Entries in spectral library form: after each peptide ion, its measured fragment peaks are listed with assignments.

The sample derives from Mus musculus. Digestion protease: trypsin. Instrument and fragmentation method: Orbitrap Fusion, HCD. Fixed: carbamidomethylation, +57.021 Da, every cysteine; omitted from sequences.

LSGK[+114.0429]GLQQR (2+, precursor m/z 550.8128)
(601.34, 100) = y5; (239.09, 44); (900.50, 43) = y7; (987.53, 33) = y8; (431.23, 18) = y3; (225.04, 17)
(422.24, 16) = y6++; (494.27, 16) = y8++; (221.08, 14); (450.75, 13) = y7++; (175.12, 13) = y1; (299.06, 13)
(843.48, 12) = y6; (303.18, 12) = y2; (173.13, 12) = a2; (129.10, 11); (437.25, 11); (295.10, 10)
(387.20, 10) = int(SGK[+114.0429]); (929.47, 10); (143.12, 9) = int(GL-CO); (544.32, 9) = y4; (493.79, 8); (393.73, 8)
(201.12, 8) = b2; (369.12, 8); (522.30, 8); (167.06, 8); (930.50, 6); (300.17, 6) = int(GK[+114.0429])
(465.76, 6); (586.29, 5); (500.28, 5) = b4; (584.31, 4) = y5-NH3; (149.04, 4); (173.48, 4)
(542.31, 4); (141.10, 4); (970.52, 4); (271.14, 4); (585.29, 4); (485.27, 4) = y8-H2O++
(786.46, 4); (928.48, 4); (465.24, 4); (828.44, 4); (272.17, 4) = int(GK[+114.0429]-CO); (397.18, 4)
(110.07, 3); (147.11, 3); (883.47, 3) = y7-NH3; (240.13, 3) = b3-H2O; (243.14, 3); (997.52, 3)
(541.80, 3) = precursor-H2O++; (969.52, 3) = y8-H2O; (136.08, 3); (414.21, 3); (330.18, 3); (155.12, 3)
(171.11, 3) = int(GL); (234.14, 3); (313.11, 3); (183.11, 3) = b2-H2O; (365.22, 3); (321.18, 2)
(283.14, 2); (281.05, 2); (477.26, 2); (442.25, 2); (533.30, 2); (249.16, 2)
(355.07, 2); (504.78, 2); (513.30, 2); (476.76, 2); (394.69, 2); (115.05, 2)
(470.75, 2); (181.05, 2); (810.41, 2); (557.30, 2) = b5; (911.19, 2); (226.12, 2)
(781.43, 2) = b7-NH3; (182.08, 2); (996.41, 2); (857.48, 2); (876.50, 2); (533.06, 2)
(286.15, 2) = y2-NH3; (798.65, 2); (186.12, 2); (443.26, 2); (893.46, 2); (257.67, 2)
(343.05, 2); (145.06, 2) = int(SG); (501.70, 2); (158.09, 2) = y1-NH3
Estimated confidence: secure

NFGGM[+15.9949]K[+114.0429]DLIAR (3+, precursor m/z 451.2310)
(120.08, 100) = F immonium; (359.24, 92) = y3; (587.35, 87) = y5; (246.16, 78) = y2; (472.32, 73) = y4; (234.12, 71) = a2
(175.12, 56) = y1; (821.46, 38); (496.30, 36); (456.77, 34) = y7-CH4SO++; (829.49, 31) = y6; (595.37, 30)
(488.76, 23) = y7++; (724.41, 23); (129.10, 22); (217.10, 22); (411.24, 20); (312.18, 19)
(189.09, 18); (517.28, 18) = y8++; (425.26, 17); (130.06, 17); (175.09, 16); (660.37, 14)
(169.13, 13); (485.28, 13); (144.07, 13); (326.17, 13); (227.10, 13); (773.46, 12)
(141.10, 11); (466.75, 11); (115.05, 11) = int(GG); (262.12, 11) = b2; (229.13, 11) = y2-NH3; (513.78, 10) = y9-CH4SO++
(197.13, 10); (950.51, 10); (136.08, 10); (147.11, 9); (199.11, 9); (772.47, 9)
(110.07, 8); (199.18, 8) = int(LI-CO); (912.53, 8) = y7-CH4SO; (545.79, 8) = y9++; (158.09, 8) = y1-NH3; (460.25, 8)
(804.29, 8); (592.32, 8); (597.33, 7); (839.47, 7); (401.22, 7); (428.26, 7)
(201.12, 7); (262.08, 7) = int(GGM[+15.9949]); (447.13, 7); (173.47, 6); (215.08, 6); (485.78, 6)
(715.45, 6); (172.08, 6); (570.30, 6); (338.14, 6); (932.49, 6); (130.09, 6)
(271.14, 6); (415.25, 5) = y6++; (342.21, 5) = y3-NH3; (267.15, 5); (285.09, 5); (530.30, 5)
(115.09, 5); (619.25, 5); (295.15, 5); (506.17, 5) = b5-NH3; (471.26, 5) = int(K[+114.0429]DL); (187.14, 5)
(245.09, 5) = b2-NH3; (369.22, 5); (300.16, 5); (668.34, 5); (157.13, 5); (617.29, 4)
(706.40, 4); (227.17, 4) = int(LI); (593.31, 4); (116.07, 4); (969.54, 4); (183.11, 4)
(140.14, 4); (173.13, 4); (298.18, 4); (358.17, 4) = int(K[+114.0429]D); (569.34, 4) = y5-H2O; (592.81, 4)
(505.21, 4) = int(M[+15.9949]K[+114.0429]D); (386.74, 4); (441.21, 4); (795.41, 4)
Estimated confidence: secure

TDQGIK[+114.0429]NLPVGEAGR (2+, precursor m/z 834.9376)
(685.36, 100) = y7; (912.49, 52) = y9; (1154.63, 47) = y10; (798.45, 27) = y8; (489.24, 18) = y5; (1324.73, 17) = y12
(402.16, 17) = b4; (303.18, 13) = y3; (777.92, 8); (470.28, 8); (487.25, 7) = a5; (329.11, 6)
(718.39, 6) = y13-NH3++; (717.89, 6) = y13-H2O++; (1267.71, 6) = y11; (984.51, 6) = b8; (232.14, 5) = y2; (515.24, 5) = b5
(668.34, 5) = y7-NH3; (384.15, 5) = b4-H2O; (101.07, 5) = Q immonium; (895.47, 4) = y9-NH3; (1137.60, 4) = y10-NH3; (345.14, 4) = b3
(217.08, 4) = b2; (757.38, 4) = b6; (588.31, 4) = y6; (186.09, 3) = int(QG); (173.47, 3); (175.12, 3) = y1
(751.41, 3); (967.49, 3) = b8-NH3; (432.22, 3) = y4; (1165.60, 3); (301.11, 3) = int(DQG); (299.17, 3) = int(QGI)
(497.24, 3) = b5-H2O; (577.82, 2) = y10++; (667.36, 2) = y7-H2O; (524.28, 2); (871.43, 2) = b7; (640.38, 2)
(769.41, 2); (453.24, 2); (327.13, 2) = b3-H2O; (413.25, 2) = int(GIK[+114.0429]); (244.09, 2) = int(DQ); (385.14, 2) = b4-NH3
(1040.57, 2); (234.11, 2); (357.19, 2) = int(K[+114.0429]N); (826.43, 2) = precursor-NH3++; (740.37, 2); (939.49, 2)
(669.88, 2); (854.41, 2) = b7-NH3; (1307.72, 2); (966.50, 2) = b8-H2O; (923.47, 2); (414.20, 2) = int(DQGI)
(625.33, 2); (342.17, 2); (621.29, 2); (480.21, 2); (739.38, 2); (825.93, 1) = precursor-H2O++
(956.51, 1) = a8; (634.36, 1) = y11++; (949.46, 1); (189.09, 1) = a2; (1097.61, 1); (870.46, 1)
(356.23, 1) = int(IK[+114.0429]); (271.14, 1); (128.29, 1); (340.16, 1); (734.38, 1); (1041.59, 1)
(442.28, 1); (128.30, 1); (623.35, 1); (760.88, 1); (639.32, 1); (520.80, 1)
(729.39, 1) = a6; (638.32, 1); (1180.64, 1) = b10; (661.87, 1); (101.39, 1); (386.20, 1)
(709.39, 1); (243.14, 1); (912.71, 1); (768.42, 1); (853.44, 1); (1250.71, 1)
(498.22, 1) = b5-NH3; (661.37, 1); (709.88, 1); (541.31, 1) = int(QGIK[+114.0429])
Estimated confidence: secure

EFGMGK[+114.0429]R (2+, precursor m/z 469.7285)
(579.26, 100); (692.34, 96); (578.26, 67); (763.42, 52); (662.34, 48) = y5; (147.11, 46)
(691.34, 42); (791.41, 42); (664.35, 33); (130.09, 33); (474.28, 29) = y3; (129.10, 28)
(249.12, 18) = a2; (231.11, 16); (246.18, 16); (605.32, 13) = y4; (120.08, 13) = F immonium; (762.42, 13)
(175.12, 12) = y1; (417.26, 11) = y2; (551.26, 11); (449.21, 10); (259.11, 10) = b2-H2O; (550.26, 8)
(790.41, 8); (809.42, 8); (808.44, 7); (562.23, 6); (675.32, 6); (561.23, 5)
(548.30, 4); (403.70, 4); (806.40, 4); (371.17, 4); (136.08, 4); (303.16, 4) = y4++
(173.47, 4); (645.32, 4) = y5-NH3; (110.07, 3); (432.21, 3); (674.32, 3); (746.40, 3)
(274.65, 3); (102.05, 3) = a1; (460.75, 3); (228.17, 3); (731.43, 3); (712.41, 3)
(457.25, 3) = y3-NH3; (104.05, 3) = M immonium; (646.33, 2); (320.17, 2); (316.13, 2) = b3-H2O; (157.11, 2) = y1-H2O
(774.39, 2); (288.14, 2); (690.36, 2); (301.14, 2); (421.22, 2); (676.34, 2)
(113.07, 2); (141.10, 2); (186.09, 2); (506.28, 2); (115.05, 2); (781.42, 2)
(161.07, 2); (334.14, 2) = b3; (520.22, 2); (434.23, 2); (112.09, 2) = R-NH3 immonium; (440.24, 2)
(725.35, 2); (627.30, 2); (267.15, 1); (460.25, 1); (519.21, 1); (277.12, 1) = b2
(241.08, 1); (633.30, 1); (122.08, 1); (359.27, 1); (189.07, 1); (360.23, 1)
(452.24, 1); (423.21, 1); (185.16, 1); (186.12, 1); (666.35, 1); (376.70, 1)
(260.11, 1); (204.10, 1); (533.24, 1); (356.71, 1); (745.39, 1); (158.09, 1) = y1-NH3
(229.15, 1); (439.74, 1); (597.27, 1); (660.33, 1)
Estimated confidence: secure